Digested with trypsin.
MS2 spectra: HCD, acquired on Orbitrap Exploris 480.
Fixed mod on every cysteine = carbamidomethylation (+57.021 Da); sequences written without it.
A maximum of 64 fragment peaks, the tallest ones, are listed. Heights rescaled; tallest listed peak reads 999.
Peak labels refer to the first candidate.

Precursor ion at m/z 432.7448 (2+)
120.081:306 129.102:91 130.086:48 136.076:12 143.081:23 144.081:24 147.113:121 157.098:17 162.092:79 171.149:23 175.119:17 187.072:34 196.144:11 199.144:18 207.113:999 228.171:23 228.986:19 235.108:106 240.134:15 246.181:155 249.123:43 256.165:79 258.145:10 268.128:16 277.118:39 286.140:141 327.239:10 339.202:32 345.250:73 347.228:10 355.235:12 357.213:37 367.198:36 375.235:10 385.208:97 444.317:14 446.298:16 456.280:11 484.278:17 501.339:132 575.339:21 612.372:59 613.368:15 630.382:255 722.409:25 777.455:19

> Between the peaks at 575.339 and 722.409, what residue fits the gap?
A residue mass of 147.068, that of phenylalanine (F), matches the observed gap of 147.070.

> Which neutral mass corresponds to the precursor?
It is 863.475 Da, since (m/z − 1.00728) × 2 gives that value.

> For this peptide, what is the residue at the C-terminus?
K (lysine).

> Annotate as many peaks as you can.
147.113 -> y1; 246.181 -> y2; 347.228 -> y3; 446.298 -> y4; 575.339 -> y5; 722.409 -> y6; 143.081 -> b2; 129.102 -> y1-H2O; 130.086 -> y1-NH3; 228.171 -> y2-H2O; 120.081 -> F immonium

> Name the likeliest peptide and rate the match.
AAFEVTVK
Assignment confidence: firm

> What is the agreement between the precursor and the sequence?
-0.3 ppm, based on a calculated m/z of 432.7449.

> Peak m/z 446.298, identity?
mz=446.298; ion=y4; description=the last 4 residues (VTVK), charge 1+